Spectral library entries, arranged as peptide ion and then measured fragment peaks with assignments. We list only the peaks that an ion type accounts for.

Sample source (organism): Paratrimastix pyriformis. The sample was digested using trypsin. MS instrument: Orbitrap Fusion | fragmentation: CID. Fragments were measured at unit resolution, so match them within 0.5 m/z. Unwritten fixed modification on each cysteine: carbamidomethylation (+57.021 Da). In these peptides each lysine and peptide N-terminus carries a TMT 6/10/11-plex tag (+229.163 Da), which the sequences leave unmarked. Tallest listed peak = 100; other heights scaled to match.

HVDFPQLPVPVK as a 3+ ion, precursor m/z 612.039
286.77	25	y3++
358.23	97	y1-H2O
376.30	21	y1
384.76	28	y5++
441.32	8	y6++
477.29	46	b6++
505.22	16	y7++
533.89	100	b7++
553.79	5	y8++
572.30	78	y3
573.42	10	y3 isotope
582.33	18	b8++
631.86	57	b9++
728.27	10	b4
768.53	54	y5
953.63	8	b6
1066.57	23	b7
1067.59	9	b7 isotope
1262.86	5	b9
Estimated probability: 99%